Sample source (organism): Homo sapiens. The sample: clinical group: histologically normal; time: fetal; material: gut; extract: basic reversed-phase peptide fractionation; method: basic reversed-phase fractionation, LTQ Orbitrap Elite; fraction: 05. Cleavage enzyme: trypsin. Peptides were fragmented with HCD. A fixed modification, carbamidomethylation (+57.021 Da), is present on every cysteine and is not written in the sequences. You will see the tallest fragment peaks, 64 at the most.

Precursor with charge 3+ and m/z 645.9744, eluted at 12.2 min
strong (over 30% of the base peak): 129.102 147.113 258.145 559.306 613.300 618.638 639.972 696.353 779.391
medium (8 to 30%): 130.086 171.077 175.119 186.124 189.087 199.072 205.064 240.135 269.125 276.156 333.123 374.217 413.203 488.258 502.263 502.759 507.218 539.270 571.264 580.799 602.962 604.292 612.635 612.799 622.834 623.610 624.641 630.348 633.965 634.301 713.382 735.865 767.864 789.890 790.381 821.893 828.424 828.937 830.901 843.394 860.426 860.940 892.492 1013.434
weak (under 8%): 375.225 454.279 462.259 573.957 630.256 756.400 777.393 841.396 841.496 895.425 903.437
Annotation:
129.102  y1-H2O
147.113  y1
258.145  y2-H2O
559.306  y5
639.972  p-H2O^3+
624.641  p-CH4SO^3+
276.156  y2
767.864  y14^2+
130.086  y1-NH3
735.865  y14-CH4SO^2+
630.348  y6
571.264  b11-H2O^2+
189.087  a2
860.426  y16^2+
507.218  b10-H2O^2+
602.962  y17^3+
828.424  y16-CH4SO^2+
413.203  internal PSVE
199.072  b2-H2O
713.382  y7-CH4SO
1013.434  b10-H2O
821.893  b16-H2O^2+
539.270  y10^2+
895.425  y17-NH3^2+
777.393  y7
841.396  b8-H2O
462.259  y4
375.225  y3
Peptide: ESGKADRDGDKM(ox)APSVEK
Confidence: 99%
Next best: none found
Mods: oxidation on M12 | Theoretical neutral mass: 1934.9004 Da | Bonds covered: 11 of 17 | Source protein: Cytoplasmic dynein 1 heavy chain 1 (DYNC1H1, Q14204) | Position in protein: 167-184 | Organism: Homo sapiens | Stretches of unproven order: G3-K4, A5-D8, G9-K11